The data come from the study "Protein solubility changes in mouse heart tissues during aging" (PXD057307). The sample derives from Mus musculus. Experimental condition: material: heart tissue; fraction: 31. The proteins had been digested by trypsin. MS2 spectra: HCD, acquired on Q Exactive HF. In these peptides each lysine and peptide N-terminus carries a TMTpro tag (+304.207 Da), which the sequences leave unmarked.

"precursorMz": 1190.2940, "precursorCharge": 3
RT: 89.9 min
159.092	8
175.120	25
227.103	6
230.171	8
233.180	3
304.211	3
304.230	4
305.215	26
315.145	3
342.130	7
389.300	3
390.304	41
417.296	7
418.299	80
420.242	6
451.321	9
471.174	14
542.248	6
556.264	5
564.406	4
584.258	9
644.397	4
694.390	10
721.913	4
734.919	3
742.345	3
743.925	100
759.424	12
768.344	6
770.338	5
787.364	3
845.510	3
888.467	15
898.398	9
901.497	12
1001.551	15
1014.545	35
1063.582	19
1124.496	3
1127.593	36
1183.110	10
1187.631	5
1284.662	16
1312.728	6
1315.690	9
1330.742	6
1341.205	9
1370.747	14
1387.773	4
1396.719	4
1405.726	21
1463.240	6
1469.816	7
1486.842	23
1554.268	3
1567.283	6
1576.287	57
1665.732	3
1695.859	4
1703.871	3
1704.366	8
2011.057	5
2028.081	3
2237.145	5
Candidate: IPEDEIWQPEPESLDVPARPITSTFLER
Est. probability: 0.90
Precursor mass error: +5.0 ppm | Organism: Mus musculus | Neutral mass: 3567.860 Da | Order not shown by the fragments: P2-E3, P9-E10, P11-E12, S13-D15, P17-R19, P20-E27
Identified fragments:
- W immonium, 159.092
- y1, 175.120
- int PE, 227.103
- whole tag, 305.215
- int WQ, 315.145
- int PED, 342.130
- a1, 390.304
- b1, 418.299
- int PEDE, 471.174
- int PESLD, 542.248
- int PEDEI, 584.258
- b3, 644.397
- y12^2, 694.390
- y13-H2O^2, 734.919
- y13^2, 743.925
- b4, 759.424
- int PEDEIW, 770.338
- b5, 888.467
- y16^2, 901.497
- b6, 1001.551
- y18^2, 1014.545
- y9, 1063.582
- y20^2, 1127.593
- y21-NH3^2, 1183.110
- b7, 1187.631
- y22^2, 1284.662
- b8, 1315.690
- y23^2, 1341.205
- y12-NH3, 1370.747
- y12, 1387.773
- y24-H2O^2, 1396.719
- y24^2, 1405.726
- y25^2, 1463.240
- y13-NH3, 1469.816
- y13, 1486.842
- y27-H2O^2, 1567.283
- y27^2, 1576.287
- y18-NH3, 2011.057
- y18, 2028.081
- y20-NH3, 2237.145